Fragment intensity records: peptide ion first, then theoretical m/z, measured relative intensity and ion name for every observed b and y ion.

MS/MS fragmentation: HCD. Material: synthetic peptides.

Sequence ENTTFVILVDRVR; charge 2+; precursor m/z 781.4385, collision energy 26
175.119 30 y1
244.093 5 b2
274.187 8 y2
345.140 5 b3
430.288 100 y3
435.780 5 y7^2+
446.188 5 b4
485.314 5 y8^2+
558.848 8 y9^2+
593.257 5 b5
609.372 8 y10^2+
644.384 5 y5
659.896 10 y11^2+
692.325 10 b6
716.917 55 y12^2+
757.468 12 y6
805.409 10 b7
870.552 12 y7
969.620 10 y8
1017.562 5 b9
1116.689 8 y9
1132.589 10 b10
1387.758 15 b12

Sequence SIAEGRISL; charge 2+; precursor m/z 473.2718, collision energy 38
132.102 19 y1
201.123 30 b2
219.134 5 y2
272.160 3 b3
332.218 2 y3
488.319 2 y4
545.341 43 y5
614.326 7 b6
674.383 24 y6
727.410 4 b7
745.420 100 y7

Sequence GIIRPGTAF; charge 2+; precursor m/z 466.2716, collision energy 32
166.086 97 y1
171.113 13 b2
237.123 17 y2
284.197 2 b3
348.214 2 b7^2+
383.732 3 b8^2+
440.298 29 b4
492.245 17 y5
594.372 6 b6
648.346 30 y6
695.420 40 b7
761.430 100 y7
766.457 55 b8

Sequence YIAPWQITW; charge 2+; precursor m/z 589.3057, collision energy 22
205.097 100 y1
277.155 35 b2
306.145 76 y2
348.192 18 b3
419.229 9 y3
759.382 39 b6
830.420 16 y6
872.466 60 b7
901.457 10 y7
973.514 46 b8

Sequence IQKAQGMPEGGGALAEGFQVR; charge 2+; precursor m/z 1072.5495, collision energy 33
175.119 9 y1
242.150 22 b2
274.187 2 y2
370.245 4 b3
402.246 2 y3
441.282 16 b4
549.314 1 y4
569.341 7 b5
606.336 17 y5
694.352 4 y14^2+
735.378 6 y6
757.403 18 b7
806.416 9 y7
919.500 5 y8
951.978 22 y19^2+
990.537 2 y9
1016.007 2 y20^2+
1040.519 2 b10
1047.558 4 y10
1104.580 7 y11
1161.601 22 y12
1290.644 2 y13
1387.696 100 y14
1518.737 6 y15
1575.758 16 y16
1703.817 5 y17
1774.854 2 y18

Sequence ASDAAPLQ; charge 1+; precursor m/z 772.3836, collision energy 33
147.076 38 y1
159.076 2 b2
260.160 15 y2
274.103 10 b3
345.140 16 b4
357.213 100 y3
416.178 8 b5
428.250 10 y4
513.230 5 b6
626.314 2 b7

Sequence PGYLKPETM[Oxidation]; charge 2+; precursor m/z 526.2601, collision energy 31
155.081 65 b2
166.053 59 y1
267.101 30 y2
318.145 61 b3
393.213 1 b7^2+
396.144 2 y3
431.229 25 b4
443.737 8 b8^2+
449.223 3 y7^2+
493.196 100 y4
559.324 18 b5
621.291 40 y5
656.377 1 b6
734.375 32 y6
785.419 10 b7
886.467 15 b8
897.439 27 y7
954.460 67 y8

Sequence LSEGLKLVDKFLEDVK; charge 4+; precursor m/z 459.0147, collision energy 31
147.113 27 y1
201.123 33 b2
246.181 2 y2
371.229 2 b7^2+
387.187 22 b4
439.753 4 y7^2+
445.262 7 y11^3+
500.271 16 b5
501.964 2 y13^3+
546.800 2 y9^2+
573.989 2 y15^3+
603.342 10 y10^2+
667.390 80 y11^2+
723.932 11 y12^2+
752.443 100 y13^2+
816.964 6 y14^2+
860.480 4 y15^2+
878.498 33 y7
1230.709 2 b11

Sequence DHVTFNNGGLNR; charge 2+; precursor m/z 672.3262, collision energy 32
175.119 6 y1
253.093 100 b2
352.162 38 b3
453.209 3 b4
516.289 4 y5
614.813 7 y11^2+
630.332 7 y6
744.375 16 y7
891.443 21 y8
942.406 2 b9
992.491 80 y9
1091.559 48 y10

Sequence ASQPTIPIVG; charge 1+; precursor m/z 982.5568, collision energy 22
287.135 3 b3
385.245 61 y4
485.235 6 b5
498.329 6 y5
598.320 100 b6
696.429 26 y7
808.456 11 b8
824.488 3 y8
907.525 25 b9

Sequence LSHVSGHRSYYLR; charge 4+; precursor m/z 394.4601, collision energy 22
201.123 2 b2
288.203 1 y2
332.179 2 y7^3+
338.182 2 b3
380.197 2 y9^3+
413.219 4 y10^3+
429.235 2 y6^2+
451.266 1 y3
458.906 28 y11^3+
481.252 1 b9^2+
487.916 100 y12^3+
497.764 2 y7^2+
526.275 5 y8^2+
569.791 17 y9^2+
619.325 18 y10^2+

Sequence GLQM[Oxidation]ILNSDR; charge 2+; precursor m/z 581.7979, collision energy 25
171.113 22 b2
175.119 10 y1
290.146 7 y2
299.171 29 b3
359.198 2 y6^2+
377.178 27 y3
432.716 3 y7^2+
446.207 32 b4
491.221 71 y4
496.745 82 y8^2+
553.287 7 y9^2+
559.291 28 b5
604.305 100 y5
672.375 15 b6
717.389 50 y6
786.418 3 b7
864.424 64 y7
873.450 1 b8
992.483 18 y8